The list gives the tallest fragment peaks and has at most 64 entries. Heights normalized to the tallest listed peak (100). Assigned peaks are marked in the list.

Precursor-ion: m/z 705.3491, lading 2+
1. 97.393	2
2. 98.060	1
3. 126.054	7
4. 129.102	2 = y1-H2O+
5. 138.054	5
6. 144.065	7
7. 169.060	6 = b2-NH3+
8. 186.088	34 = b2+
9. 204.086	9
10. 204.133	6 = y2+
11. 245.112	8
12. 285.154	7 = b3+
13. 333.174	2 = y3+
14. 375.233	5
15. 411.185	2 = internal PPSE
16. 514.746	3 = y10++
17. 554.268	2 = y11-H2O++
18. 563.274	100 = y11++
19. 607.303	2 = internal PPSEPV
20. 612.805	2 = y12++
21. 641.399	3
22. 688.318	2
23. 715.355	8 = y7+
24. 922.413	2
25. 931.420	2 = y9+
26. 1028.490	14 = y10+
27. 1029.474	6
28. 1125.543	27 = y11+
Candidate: ANVPPSEPVGEEGK
How sure: almost certain
Modified residues: none
Elemental formula: C60H96N16O23
Calculated monoisotopic mass: 1408.6834 Da
Backbone bonds with an ion: 7 of 13
Precursor neutral mass: 1408.684 Da
Order not fixed by the main ion series: A1-N2, S6-E7, P8-E11, G13-K14

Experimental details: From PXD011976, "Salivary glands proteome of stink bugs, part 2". Sample origin: Nezara viridula. Digested with trypsin. The data come from Q Exactive Plus.